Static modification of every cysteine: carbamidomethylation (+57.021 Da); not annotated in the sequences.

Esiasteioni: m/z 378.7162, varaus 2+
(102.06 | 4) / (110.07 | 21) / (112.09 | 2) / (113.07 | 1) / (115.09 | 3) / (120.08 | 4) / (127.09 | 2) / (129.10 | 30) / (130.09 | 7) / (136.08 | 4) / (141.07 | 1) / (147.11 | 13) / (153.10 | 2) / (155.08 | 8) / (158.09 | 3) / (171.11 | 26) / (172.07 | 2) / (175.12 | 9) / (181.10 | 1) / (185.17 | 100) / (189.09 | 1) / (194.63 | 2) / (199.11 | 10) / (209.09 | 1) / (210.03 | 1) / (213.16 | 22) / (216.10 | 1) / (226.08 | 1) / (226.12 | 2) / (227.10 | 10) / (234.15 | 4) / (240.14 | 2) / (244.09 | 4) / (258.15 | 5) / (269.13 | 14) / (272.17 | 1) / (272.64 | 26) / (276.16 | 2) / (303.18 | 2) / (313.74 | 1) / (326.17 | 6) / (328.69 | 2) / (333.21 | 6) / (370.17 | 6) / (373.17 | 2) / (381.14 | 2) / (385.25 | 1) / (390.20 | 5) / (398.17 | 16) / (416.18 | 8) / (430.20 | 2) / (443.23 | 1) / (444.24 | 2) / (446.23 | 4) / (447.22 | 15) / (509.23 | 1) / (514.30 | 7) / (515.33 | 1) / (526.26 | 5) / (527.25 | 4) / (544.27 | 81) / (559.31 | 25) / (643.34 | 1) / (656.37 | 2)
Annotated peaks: 147.11 = y1 | 276.16 = y2 | 390.20 = y3 | 447.22 = y4 | 544.27 = y5 | 272.64 = y5 2+ | 643.34 = y6 | 213.16 = b2 | 129.10 = y1-H2O | 130.09 = y1-NH3 | 258.15 = y2-H2O | 373.17 = y3-NH3 | 430.20 = y4-NH3 | 526.26 = y5-H2O | 185.17 = a2 | 127.09 = internal PG-CO | 155.08 = internal PG | 172.07 = internal GN | 216.10 = internal NE-CO | 226.08 = internal NE-H2O | 244.09 = internal NE | 269.13 = internal PGN | 398.17 = internal PGNE | 102.06 = imm. E
ID: IVPGNEK (confidence 99%)
Formula: C33H57N9O11 | Monoisotopic mass: 755.4178 Da | Intensity explained: 65% | Protein: Deoxynucleotidyltransferase terminal-interacting protein 2 (DNTTIP2, Q5QJE6) | Precursor neutral mass: 755.418 Da | Residues the ladder does not order: none

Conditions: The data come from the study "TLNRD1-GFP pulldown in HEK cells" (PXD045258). The biological source of the sample is Homo sapiens. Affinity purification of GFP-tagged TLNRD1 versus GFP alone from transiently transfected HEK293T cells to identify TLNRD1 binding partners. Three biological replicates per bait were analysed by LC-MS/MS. Conditions of this sample: strain: HEK293T; material: cell lysate; genotype: transient expression of GFP; treatment: GFP bait (control); medium: DMEM with 10% fetal bovine serum; extract: GFP-Trap pulldown. Protease for the digest: trypsin. MS2 spectra: HCD, acquired on Orbitrap Fusion Lumos.